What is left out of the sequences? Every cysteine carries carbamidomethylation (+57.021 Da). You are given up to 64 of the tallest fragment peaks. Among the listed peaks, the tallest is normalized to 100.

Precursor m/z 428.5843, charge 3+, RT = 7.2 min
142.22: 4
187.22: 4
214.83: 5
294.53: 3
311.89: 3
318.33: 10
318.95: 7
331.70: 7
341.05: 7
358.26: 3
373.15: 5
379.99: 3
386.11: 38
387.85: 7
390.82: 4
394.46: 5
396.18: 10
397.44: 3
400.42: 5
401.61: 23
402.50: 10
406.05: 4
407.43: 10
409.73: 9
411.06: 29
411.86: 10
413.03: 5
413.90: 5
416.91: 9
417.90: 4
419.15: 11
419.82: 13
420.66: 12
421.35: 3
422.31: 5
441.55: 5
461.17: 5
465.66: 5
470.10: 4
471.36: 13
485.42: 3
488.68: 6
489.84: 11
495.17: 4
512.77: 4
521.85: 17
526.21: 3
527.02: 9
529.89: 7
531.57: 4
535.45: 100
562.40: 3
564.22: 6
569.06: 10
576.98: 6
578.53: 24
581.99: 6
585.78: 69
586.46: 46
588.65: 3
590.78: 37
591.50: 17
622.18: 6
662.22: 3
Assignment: LTGRPHGVYRK
Confidence in the match: 95%
Modified residues: none
Chemical formula: C57H94N20O14
Theoretical neutral mass: 1282.7258 Da
Precursor mass error: +4.1 ppm
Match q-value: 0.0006
Peaks accounted for:
409.73  b8²⁺
535.45  y9²⁺
585.78  y10²⁺

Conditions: The protein sample was treated with trypsin for digestion. Instrument: LTQ Orbitrap; fragmentation: CID. Low-resolution MS/MS; allow 0.5 m/z on fragment masses.